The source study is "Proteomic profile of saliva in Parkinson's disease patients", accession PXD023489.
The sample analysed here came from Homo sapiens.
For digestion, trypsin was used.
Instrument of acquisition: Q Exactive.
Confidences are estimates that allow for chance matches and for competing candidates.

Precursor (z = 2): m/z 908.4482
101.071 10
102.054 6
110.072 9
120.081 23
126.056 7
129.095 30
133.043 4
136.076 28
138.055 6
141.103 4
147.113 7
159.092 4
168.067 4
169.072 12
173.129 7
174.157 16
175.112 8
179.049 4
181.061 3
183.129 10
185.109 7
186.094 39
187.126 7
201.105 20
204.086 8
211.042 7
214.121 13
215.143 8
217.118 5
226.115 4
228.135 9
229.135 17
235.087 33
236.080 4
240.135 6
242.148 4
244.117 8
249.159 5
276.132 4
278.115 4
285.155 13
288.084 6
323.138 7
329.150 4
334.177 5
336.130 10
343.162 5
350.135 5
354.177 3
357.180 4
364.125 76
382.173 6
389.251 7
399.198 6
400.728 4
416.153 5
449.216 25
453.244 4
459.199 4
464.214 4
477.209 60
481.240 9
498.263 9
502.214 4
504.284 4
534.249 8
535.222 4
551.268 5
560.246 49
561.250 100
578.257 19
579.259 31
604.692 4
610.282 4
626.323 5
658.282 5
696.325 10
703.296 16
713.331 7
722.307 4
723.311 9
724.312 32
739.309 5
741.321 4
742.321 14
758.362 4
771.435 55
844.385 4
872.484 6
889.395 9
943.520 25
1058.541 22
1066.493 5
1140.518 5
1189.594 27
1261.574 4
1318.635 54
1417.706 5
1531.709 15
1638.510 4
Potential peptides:
  GQVNVEMDATPGIDLTR (confident)
Modifications: none; Formula: C75H126N22O28S; Theoretical neutral mass: 1814.8833 Da; Protein match: Keratin, type I cytoskeletal 13 (KRT13, P13646); Protein positions: 256-272; Protein's organism: Homo sapiens; Measured neutral mass: 1814.882 Da; Cleavage: one end was not made by the enzyme; Order not fixed by the main ion series: G1-V3, P11-I13, L15-R17
Matched peaks: {"771.44": "y7+", "1318.64": "y12+", "1189.59": "y11+", "943.52": "y9+", "1058.54": "y10+", "285.16": "b3+", "101.07": "Imm-Q", "481.24": "b5-NH3+", "498.26": "b5+", "389.25": "y3+", "872.48": "y8+", "382.17": "b4-NH3+", "399.20": "b4+", "102.05": "Imm-E", "343.16": "int. NVE", "1417.71": "y13+", "610.28": "b6-NH3+", "758.36": "b7+", "741.32": "b7-NH3+", "504.28": "y4+"}